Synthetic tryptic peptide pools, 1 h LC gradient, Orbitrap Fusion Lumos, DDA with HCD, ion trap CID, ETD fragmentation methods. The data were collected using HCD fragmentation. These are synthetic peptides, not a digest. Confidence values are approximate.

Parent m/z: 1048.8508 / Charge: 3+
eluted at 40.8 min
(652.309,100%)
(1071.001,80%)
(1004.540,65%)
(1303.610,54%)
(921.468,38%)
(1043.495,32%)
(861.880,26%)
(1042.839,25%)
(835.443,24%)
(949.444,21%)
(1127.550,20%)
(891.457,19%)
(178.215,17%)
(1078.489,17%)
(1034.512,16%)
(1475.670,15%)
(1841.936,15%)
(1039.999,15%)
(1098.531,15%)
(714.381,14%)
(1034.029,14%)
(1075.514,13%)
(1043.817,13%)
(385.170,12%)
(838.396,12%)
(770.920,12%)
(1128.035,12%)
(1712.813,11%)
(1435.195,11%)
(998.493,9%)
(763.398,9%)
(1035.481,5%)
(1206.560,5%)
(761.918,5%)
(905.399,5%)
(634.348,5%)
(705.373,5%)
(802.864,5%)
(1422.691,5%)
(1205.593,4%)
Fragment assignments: y6 = 634.348, y7 +E = 763.398, y9 +GE = 949.444, y10 +E = 1078.489, y12 +GA = 1206.560, y13 +P = 1303.610, y13(2+) = 652.309, y15 +GD = 1475.670, y16(2+) +E = 802.864, y21(2+) = 1071.001, y22(2+) +L = 1127.550, y23(2+) +R = 1205.593, b7 = 891.457, b8 +L = 1004.540, b12(2+) = 714.381, b13(2+) +L = 770.920, b14(2+) +E = 835.443, b16 +GD = 1841.936, b16(2+) = 921.468, b18(2+) +PG = 998.493, b19(2+) +A = 1034.029, b20(2+) +E = 1098.531, b12-H2O(2+) = 705.373, b13-H2O(2+) = 761.918, p-H2O(3+) = 1042.839, y22(2+)+i = 1128.035
Possible peptides:
#1 YLSEELRLPPQTLEGDPGAEGEEGTTTVR (confidence 90%)
Modifications: none
Molecular formula: C134H214N36O51
Calculated mass: 3143.5259 Da
Intensity explained: 76%
Bonds covered: 13 of 28
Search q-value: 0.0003
Neutral mass: 3143.531 Da
Peptide ends: one end was not made by the enzyme